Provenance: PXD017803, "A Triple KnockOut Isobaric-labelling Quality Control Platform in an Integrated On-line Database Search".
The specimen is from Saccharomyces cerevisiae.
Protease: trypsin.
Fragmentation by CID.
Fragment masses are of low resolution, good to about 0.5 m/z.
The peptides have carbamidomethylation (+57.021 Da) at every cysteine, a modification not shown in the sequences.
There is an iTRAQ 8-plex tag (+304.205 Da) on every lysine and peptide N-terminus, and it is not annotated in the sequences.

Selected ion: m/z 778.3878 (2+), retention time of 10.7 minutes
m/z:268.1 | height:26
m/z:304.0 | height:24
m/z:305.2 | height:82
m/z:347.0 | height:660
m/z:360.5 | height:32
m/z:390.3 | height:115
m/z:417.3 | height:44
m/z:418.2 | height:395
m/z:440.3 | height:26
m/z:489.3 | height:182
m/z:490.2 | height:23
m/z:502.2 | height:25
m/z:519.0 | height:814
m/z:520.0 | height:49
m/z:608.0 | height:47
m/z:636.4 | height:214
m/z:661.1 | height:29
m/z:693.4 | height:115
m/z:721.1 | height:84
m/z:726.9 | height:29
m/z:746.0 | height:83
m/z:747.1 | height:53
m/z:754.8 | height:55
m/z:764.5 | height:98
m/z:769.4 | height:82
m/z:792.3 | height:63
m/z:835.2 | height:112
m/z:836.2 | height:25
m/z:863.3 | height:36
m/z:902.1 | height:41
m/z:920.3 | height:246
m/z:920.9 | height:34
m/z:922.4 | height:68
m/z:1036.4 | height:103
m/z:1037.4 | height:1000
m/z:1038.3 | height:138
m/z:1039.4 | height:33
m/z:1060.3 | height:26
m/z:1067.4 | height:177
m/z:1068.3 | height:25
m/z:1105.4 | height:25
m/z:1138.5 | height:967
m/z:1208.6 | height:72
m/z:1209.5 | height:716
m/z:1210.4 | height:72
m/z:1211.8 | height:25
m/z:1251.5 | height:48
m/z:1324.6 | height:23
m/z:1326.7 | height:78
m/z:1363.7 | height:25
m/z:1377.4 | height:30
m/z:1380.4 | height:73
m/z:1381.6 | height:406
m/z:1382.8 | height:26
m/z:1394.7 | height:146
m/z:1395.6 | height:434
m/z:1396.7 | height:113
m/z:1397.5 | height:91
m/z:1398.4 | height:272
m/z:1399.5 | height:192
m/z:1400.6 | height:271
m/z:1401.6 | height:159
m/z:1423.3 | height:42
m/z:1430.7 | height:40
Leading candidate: IAFGAASDGDGDR
Estimated confidence: firm
PTMs: only the fixed ones; Chemical formula: C58[13C]7H102N19[15N]O24; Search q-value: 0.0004; Organism: Saccharomyces cerevisiae; Neutral mass: 1554.761 Da; Residues the ladder does not order: G9-D10, G11-D12
Interpreted peaks: y3 at 347.0, a1 at 390.3, b1 at 418.2, b2 at 489.3, b2+i at 490.2, y5-NH3 at 502.2, y5 at 519.0, y5+i at 520.0, b3 at 636.4, b4 at 693.4, y7 at 721.1, b5 at 764.5, precursor-H2O(2+) at 769.4, y8 at 792.3, b6 at 835.2, b6+i at 836.2, y9 at 863.3, y10 at 920.3, b7 at 922.4, b8 at 1037.4, b8+i at 1038.3, y11 at 1067.4, y11+i at 1068.3, y12 at 1138.5, b10 at 1209.5, b10+i at 1210.4, b12-H2O at 1363.7, b12 at 1381.6, b12+i at 1382.8